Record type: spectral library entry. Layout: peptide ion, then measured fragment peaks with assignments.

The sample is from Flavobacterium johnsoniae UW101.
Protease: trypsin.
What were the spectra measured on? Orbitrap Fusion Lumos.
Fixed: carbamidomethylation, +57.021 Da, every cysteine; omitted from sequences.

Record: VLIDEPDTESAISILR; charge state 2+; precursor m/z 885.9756
144.517 1
153.670 1
175.118 6 y1
178.217 3
183.112 2 IS-H2O internal
185.164 29 a2
199.179 3 LI-CO internal
201.122 4 IS internal
206.640 1
213.086 3 PD internal
213.159 31 b2
217.080 3 DT internal
227.066 2 DE-H2O internal
227.175 4 LI internal
229.117 10 ID internal
245.076 9 DE internal
269.185 2
288.202 3 y2
297.180 2
314.134 3 PDT internal
316.150 2
342.201 6 LID internal
344.145 9
358.159 5 IDE internal
441.269 3 b4
443.179 2
457.230 3
471.244 3 LIDE internal
472.060 2
486.302 5
488.317 7 y4
507.680 2
537.792 2
541.908 2
592.318 3 y11-H2O++
601.242 3 PDTESA internal
601.326 4 y11++
601.402 4 y5
672.437 5 y6
745.812 2
759.470 16 y7
801.364 2
853.515 2
868.002 2
888.512 6 y8
989.559 26 y9
1104.585 11 y10
1183.623 3 y11-H2O
1201.637 100 y11
1312.666 6 y12-H2O
1330.681 15 y12
1445.707 24 y13
1500.143 2
1558.785 8 y14
Probability correct: 99%